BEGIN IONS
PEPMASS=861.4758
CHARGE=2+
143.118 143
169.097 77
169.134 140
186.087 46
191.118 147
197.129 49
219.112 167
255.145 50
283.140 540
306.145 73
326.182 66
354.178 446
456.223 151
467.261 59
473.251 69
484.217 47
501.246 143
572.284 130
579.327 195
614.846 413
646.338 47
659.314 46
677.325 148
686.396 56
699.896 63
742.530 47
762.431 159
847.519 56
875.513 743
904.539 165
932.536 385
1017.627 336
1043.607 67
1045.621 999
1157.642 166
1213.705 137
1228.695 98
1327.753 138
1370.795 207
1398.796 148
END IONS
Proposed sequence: GIPVYRFVLPANAFAS (fairly confident)
Elemental formula: C83H124N20O20; Calculated mass: 1720.9301 Da; Matched intensity: 61%; Source protein: Platelet glycoprotein 4 (Cd36, Q08857); Residues: 287-302; Order not shown by the fragments: G1-R6, F7-V8, P10-A11, F14-S16
Ion assignments:
1045.62 b9
283.14 int PAN
354.18 int PANA
932.54 b8
1017.63 a9
1370.80 a13
904.54 a8
762.43 int PVYRFV
677.33 y7
1398.80 b13
501.25 int PANAF
143.12 a2
1327.75 b12
1213.71 b11
572.28 int PANAFA
306.15 y3-H2O
699.90 b13^2
686.40 b6
659.31 y7-H2O

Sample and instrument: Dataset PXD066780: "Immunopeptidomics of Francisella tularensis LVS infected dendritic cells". Proteolytic digestion was not part of the sample preparation. Mass spectrometer used: Q Exactive.